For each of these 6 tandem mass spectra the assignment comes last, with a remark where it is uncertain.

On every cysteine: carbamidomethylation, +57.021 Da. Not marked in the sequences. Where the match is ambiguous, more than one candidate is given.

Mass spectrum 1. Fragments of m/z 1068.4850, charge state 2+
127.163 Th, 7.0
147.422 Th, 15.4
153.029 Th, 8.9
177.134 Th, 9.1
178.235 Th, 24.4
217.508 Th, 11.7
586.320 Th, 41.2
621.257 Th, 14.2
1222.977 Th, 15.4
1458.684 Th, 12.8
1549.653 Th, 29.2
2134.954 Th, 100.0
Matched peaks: 2134.954 -> precursor, 586.320 -> y5, 1549.653 -> b13, 621.257 -> b5
Peptide call: RDYADGGFHEYTHPLDNK selected as M+1
Est. probability: 60%

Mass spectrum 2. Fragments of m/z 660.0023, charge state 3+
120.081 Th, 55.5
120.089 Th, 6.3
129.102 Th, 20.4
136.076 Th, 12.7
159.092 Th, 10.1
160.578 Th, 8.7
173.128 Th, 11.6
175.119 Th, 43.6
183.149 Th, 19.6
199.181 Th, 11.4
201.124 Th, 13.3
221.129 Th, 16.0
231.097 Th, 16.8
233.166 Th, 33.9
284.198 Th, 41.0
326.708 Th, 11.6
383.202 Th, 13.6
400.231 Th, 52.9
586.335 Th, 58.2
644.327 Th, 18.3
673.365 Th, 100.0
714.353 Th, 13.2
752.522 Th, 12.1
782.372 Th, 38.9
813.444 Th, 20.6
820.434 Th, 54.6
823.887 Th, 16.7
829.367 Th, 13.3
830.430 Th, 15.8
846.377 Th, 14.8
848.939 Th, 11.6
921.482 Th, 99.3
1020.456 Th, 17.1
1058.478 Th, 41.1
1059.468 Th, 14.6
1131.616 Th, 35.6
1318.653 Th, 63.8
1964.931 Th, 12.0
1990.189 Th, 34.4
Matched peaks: 673.365 -> y6, 921.482 -> y8, 586.335 -> y5, 120.081 -> immonium F, 820.434 -> y7, 400.231 -> y3, 175.119 -> y1, 1131.616 -> y10, 231.097 -> b2, 846.377 -> b8, 383.202 -> y3-NH3, 829.367 -> b8-NH3, 201.124 -> int. TV, 173.128 -> int. TV-CO
Peptide call: TEASQTVEPITFSSVPQR selected as M+1
Est. probability: 90%

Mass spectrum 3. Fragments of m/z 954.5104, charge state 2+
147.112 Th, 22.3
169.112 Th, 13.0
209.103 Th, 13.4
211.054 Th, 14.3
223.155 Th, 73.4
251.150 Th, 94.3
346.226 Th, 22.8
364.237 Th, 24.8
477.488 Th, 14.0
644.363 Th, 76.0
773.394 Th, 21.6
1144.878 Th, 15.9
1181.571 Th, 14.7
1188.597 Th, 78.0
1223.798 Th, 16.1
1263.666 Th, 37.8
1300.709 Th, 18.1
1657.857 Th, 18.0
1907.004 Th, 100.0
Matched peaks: 251.150 -> b2, 644.363 -> y6, 223.155 -> a2, 1263.666 -> b11, 364.237 -> b3, 346.226 -> b3-H2O, 147.112 -> y1, 773.394 -> y7, 1300.709 -> y12
Peptide call: HLLNEAEITIEPVDSVK selected as M+1
Est. probability: 90%

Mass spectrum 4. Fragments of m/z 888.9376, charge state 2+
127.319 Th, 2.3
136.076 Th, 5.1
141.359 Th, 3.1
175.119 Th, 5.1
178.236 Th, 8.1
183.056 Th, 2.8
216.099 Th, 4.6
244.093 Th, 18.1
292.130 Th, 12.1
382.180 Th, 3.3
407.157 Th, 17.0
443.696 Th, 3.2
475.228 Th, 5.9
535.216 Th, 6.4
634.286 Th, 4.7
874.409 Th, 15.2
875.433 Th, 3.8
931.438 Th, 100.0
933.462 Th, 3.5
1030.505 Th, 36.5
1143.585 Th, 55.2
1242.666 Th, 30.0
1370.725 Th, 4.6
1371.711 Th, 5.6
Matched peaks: 931.438 -> y8, 1143.585 -> y10, 1030.505 -> y9, 1242.666 -> y11, 244.093 -> b2, 407.157 -> b3, 874.409 -> y7, 292.130 -> int. YQ, 535.216 -> b4, 475.228 -> y3-NH3, 136.076 -> immonium Y, 175.119 -> y1, 634.286 -> b5, 216.099 -> a2, 1370.725 -> y12
Peptide call: NEYQVLVGGPNNW[Dioxidation]VR
Est. probability: 85%

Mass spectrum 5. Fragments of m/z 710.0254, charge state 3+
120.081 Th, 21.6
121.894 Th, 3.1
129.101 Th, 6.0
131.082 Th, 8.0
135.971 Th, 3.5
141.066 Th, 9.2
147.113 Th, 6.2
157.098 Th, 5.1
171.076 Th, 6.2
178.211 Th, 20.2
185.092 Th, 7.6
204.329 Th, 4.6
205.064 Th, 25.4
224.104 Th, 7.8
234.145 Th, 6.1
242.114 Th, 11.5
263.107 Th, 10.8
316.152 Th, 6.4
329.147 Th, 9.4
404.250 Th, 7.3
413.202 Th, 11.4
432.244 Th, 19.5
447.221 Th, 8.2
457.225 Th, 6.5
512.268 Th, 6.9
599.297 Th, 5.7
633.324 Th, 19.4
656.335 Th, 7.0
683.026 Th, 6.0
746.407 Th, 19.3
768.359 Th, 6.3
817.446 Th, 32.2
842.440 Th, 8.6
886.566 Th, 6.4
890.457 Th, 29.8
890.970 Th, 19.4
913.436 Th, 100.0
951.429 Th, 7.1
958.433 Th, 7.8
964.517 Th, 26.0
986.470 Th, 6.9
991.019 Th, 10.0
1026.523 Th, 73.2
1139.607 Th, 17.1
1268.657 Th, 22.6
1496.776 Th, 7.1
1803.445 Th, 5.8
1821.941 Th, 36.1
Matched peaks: 913.436 -> y9, 1026.523 -> y10, 890.457 -> y17 2+, 1268.657 -> y12, 1139.607 -> y11, 242.114 -> b3-H2O, 413.202 -> int. PSVE, 329.147 -> b4-H2O, 141.066 -> b2-H2O, 131.082 -> a2, 185.092 -> int. SP, 404.250 -> y4, 1496.776 -> y14, 656.335 -> y6, 512.268 -> int. PSVEV, 457.225 -> y9 2+, 316.152 -> int. SVE, 768.359 -> y7-NH3, 147.113 -> y1, 129.101 -> y1-H2O, 157.098 -> int. SP-CO
Peptide call: GTTSPSVEVEIIGAEHDSGIK selected as M+2
Est. probability: 90%

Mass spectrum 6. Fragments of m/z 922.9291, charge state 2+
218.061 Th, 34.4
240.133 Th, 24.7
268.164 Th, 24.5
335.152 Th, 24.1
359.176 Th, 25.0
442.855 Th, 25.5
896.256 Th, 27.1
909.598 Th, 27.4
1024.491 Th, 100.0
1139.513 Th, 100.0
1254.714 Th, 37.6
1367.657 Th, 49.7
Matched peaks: 1024.491 -> y9, 1139.513 -> y10, 218.061 -> b2, 335.152 -> y2
Peptide call: GCIFNIDGGYLEGLCR selected as M+1
Est. probability: 90%

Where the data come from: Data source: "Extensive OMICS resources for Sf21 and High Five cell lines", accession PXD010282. The study covers Spodoptera frugiperda and Trichoplusia ni. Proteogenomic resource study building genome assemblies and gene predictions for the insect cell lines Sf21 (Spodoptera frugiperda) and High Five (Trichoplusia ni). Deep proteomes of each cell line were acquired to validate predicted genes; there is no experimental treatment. Cleavage enzyme: trypsin. Multiply charged fragments may be listed at their singly charged m/z, since the data were charge-deconvoluted.